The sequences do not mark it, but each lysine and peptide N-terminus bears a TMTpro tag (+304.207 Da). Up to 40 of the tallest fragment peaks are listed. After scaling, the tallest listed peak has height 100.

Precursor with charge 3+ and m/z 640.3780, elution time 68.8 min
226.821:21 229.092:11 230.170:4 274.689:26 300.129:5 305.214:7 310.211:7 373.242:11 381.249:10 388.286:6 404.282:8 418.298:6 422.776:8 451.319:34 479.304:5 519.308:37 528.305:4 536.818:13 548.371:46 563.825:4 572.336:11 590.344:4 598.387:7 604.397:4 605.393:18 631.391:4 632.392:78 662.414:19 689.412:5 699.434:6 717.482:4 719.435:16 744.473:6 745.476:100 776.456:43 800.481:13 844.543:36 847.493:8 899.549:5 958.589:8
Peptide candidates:
1. VDILVNNAGGGGPK, almost certain, 99%
PTMs: only the fixed ones; Precursor mass error: -0.6 ppm; Explained intensity: 76%; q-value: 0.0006
Marked peaks:
* 229.092 = int(NN)
* 274.689 = y2(2+)
* 300.129 = int(NNA)
* 305.214 = cleaved tag
* 404.282 = b1
* 451.319 = y1
* 519.308 = b2
* 548.371 = y2
* 604.397 = a3
* 605.393 = y3
* 632.392 = b3
* 662.414 = y4
* 717.482 = a4
* 719.435 = y5
* 745.476 = b4
* 776.456 = y6
* 844.543 = b5
* 847.493 = y7
* 958.589 = b6

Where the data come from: Proteolytic enzyme: trypsin. Analysis was carried out on Orbitrap Fusion Lumos.